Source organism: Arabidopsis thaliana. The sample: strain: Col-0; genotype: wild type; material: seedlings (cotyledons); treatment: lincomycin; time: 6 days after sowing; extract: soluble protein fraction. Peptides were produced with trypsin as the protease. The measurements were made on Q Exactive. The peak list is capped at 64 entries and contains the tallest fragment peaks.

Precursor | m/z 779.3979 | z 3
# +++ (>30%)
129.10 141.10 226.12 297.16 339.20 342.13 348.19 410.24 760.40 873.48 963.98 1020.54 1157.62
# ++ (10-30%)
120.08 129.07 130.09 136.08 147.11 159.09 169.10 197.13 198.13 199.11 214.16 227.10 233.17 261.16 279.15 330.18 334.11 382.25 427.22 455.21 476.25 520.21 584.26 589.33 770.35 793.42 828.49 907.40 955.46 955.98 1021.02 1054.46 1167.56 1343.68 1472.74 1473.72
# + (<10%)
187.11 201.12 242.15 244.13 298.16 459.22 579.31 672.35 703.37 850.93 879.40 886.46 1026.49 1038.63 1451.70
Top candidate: APQLPEDIEWHFIGNLQSNK 0.99
Modified residues: none
Elemental formula: C106H158N28O32
Calculated monoisotopic mass: 2335.1597 Da
Error: +5.2 ppm
Explained intensity: 78%
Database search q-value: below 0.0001
Protein's organism: Arabidopsis thaliana
Residues the ladder does not order: A1-P2, P5-E6
Fragment matches: 120.08 = imm F, 129.10 = y1-18, 130.09 = y1-17, 141.10 = a2, 147.11 = y1, 159.09 = imm W, 169.10 = b2, 198.13 = PQ-28 internal, 199.11 = PE-28 internal, 214.16 = QL-28 internal, 226.12 = PQ internal, 227.10 = PE internal, 242.15 = QL internal, 244.13 = y2-17, 261.16 = y2, 279.15 = b3-18, 297.16 = b3, 330.18 = y3-18, 339.20 = PQL internal, 342.13 = PED internal, 348.19 = y3, 382.25 = a4, 410.24 = b4, 455.21 = LPED internal, 459.22 = y4-17, 476.25 = y4, 579.31 = y10^2+, 584.26 = PEDIE internal, 589.33 = y5, 672.35 = y11^2+, 703.37 = y6, 760.40 = y7, 793.42 = y13^2+, 850.93 = y14^2+, 873.48 = y8, 955.46 = y16-17^2+, 963.98 = y16^2+, 1020.54 = y9, 1157.62 = y10, 1343.68 = y11, 1472.74 = y12